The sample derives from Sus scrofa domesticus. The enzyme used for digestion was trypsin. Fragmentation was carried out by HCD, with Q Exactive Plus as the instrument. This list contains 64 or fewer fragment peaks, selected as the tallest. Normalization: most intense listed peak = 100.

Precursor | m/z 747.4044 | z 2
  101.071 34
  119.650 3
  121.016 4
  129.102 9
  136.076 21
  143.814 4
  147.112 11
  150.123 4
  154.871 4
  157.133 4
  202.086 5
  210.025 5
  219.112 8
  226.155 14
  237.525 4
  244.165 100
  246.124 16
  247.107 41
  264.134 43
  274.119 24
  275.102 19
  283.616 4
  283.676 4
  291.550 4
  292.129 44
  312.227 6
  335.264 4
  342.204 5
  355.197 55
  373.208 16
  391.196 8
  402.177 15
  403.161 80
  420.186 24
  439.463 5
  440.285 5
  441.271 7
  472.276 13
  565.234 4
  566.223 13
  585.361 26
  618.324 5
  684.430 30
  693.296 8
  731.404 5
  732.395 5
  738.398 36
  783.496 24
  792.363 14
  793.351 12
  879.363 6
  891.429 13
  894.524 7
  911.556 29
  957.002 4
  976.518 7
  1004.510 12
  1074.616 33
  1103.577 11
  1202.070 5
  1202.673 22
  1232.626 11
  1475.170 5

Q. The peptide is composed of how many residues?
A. It contains 12 residues.

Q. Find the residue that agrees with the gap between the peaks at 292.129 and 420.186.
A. The gap amounts to 128.057; the matching residue is glutamine (Q) at residue mass 128.059.

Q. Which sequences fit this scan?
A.
1. QYQYQVVLVEPK (confidence 0.99)

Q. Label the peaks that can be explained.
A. 101.071 = a1; 129.102 = y1-H2O; 136.076 = immonium Y; 147.112 = y1; 226.155 = y2-H2O; 244.165 = y2; 264.134 = a2; 274.119 = b2-H2O; 275.102 = b2-NH3; 292.129 = b2; 312.227 = int(VVL); 342.204 = int(LVE); 355.197 = y3-H2O; 373.208 = y3; 391.196 = int(YQV); 402.177 = b3-H2O; 403.161 = b3-NH3; 420.186 = b3; 440.285 = int(QVVL); 441.271 = int(VLVE); 472.276 = y4; 565.234 = b4-H2O; 566.223 = b4-NH3; 585.361 = y5; 684.430 = y6; 693.296 = b5-H2O; 738.398 = prec-H2O(2+); 783.496 = y7; 792.363 = b6-H2O; 793.351 = b6-NH3; 891.429 = b7-H2O; 894.524 = y8-NH3; 911.556 = y8; 1004.510 = b8-H2O; 1074.616 = y9; 1103.577 = b9-H2O; 1202.673 = y10; 1232.626 = b10-H2O

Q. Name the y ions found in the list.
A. y1, y2, y3, y4, y5, y6, y7, y8, y9 and y10.

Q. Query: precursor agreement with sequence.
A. +1.1 ppm, based on a calculated m/z of 747.4036.

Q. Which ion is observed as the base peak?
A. The identity of the m/z 244.165 peak is y2: the last 2 residues (PK), charge 1+.

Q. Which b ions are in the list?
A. b2 and b3.